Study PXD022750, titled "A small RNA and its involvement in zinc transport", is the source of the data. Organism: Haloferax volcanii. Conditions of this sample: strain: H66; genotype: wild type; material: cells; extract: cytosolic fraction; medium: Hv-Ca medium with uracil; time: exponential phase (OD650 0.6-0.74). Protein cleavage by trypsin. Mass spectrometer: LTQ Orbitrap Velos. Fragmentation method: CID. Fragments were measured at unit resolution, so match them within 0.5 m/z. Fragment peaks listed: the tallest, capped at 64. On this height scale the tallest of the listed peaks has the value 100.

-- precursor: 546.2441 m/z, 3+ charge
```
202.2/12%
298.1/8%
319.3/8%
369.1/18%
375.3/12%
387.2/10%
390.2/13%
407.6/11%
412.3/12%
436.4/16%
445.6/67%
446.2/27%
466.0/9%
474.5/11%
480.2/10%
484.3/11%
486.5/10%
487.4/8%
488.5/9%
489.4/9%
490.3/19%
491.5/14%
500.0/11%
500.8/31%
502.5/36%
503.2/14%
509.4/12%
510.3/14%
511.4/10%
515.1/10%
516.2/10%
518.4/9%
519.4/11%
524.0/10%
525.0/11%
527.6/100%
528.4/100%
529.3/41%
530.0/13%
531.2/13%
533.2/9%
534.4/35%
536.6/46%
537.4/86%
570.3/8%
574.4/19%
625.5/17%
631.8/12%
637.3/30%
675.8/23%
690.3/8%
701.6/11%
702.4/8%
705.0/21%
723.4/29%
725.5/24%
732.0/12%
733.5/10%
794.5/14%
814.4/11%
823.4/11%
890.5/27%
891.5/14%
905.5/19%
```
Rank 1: THETTPFGEFDAER, 98%
Molecular formula: C71H101N19O26 | Precursor mass error: -3.7 ppm | Share of listed intensity explained: 18% | Protein's organism: Haloferax volcanii | Precursor neutral mass: 1635.710 Da | Order not shown by the fragments: T1-T5, P6-F7, A12-E13
Fragment ions: 375.3 y3 | 412.3 y7++ | 436.4 b8++ | 490.3 y4 | 500.8 b9++ | 534.4 y9++ | 570.3 b5 | 574.4 b10++ | 631.8 b11++ | 637.3 y5 | 732.0 b13++ | 814.4 b7 | 823.4 y7